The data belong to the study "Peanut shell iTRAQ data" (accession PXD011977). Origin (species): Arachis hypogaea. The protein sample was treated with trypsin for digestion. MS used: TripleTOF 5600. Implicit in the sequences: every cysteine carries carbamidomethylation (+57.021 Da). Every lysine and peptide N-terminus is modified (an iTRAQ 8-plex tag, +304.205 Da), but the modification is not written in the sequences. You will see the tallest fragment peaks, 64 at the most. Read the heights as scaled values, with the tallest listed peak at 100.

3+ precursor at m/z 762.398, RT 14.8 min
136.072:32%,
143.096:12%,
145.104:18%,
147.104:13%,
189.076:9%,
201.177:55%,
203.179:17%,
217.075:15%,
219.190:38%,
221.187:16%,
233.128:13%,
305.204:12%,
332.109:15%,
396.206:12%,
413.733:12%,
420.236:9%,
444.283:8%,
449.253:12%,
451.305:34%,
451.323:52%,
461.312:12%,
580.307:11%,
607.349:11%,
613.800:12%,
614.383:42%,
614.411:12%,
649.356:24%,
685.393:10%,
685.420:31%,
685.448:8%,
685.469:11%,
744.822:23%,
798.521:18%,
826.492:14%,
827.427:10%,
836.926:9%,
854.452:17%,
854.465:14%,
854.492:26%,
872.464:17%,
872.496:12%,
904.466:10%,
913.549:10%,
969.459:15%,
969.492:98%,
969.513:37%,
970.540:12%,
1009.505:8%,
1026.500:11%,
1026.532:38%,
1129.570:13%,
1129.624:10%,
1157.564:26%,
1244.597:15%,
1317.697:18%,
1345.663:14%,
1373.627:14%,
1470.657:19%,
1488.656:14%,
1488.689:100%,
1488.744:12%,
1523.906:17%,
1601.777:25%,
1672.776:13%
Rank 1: RYTENGMSEDLAYK
Match confidence: 90%
Mods: only the fixed ones
Backbone bonds with an ion: 6 of 13
Matched peaks:
  451.32 y(1)
  614.38 y(2)
  685.42 y(3)
  1470.66 b(10)-NH3
  854.47 b(4)
  613.80 b(8)-NH3++
  461.31 b(1)
  607.35 b(2)-NH3
  1129.62 y(7)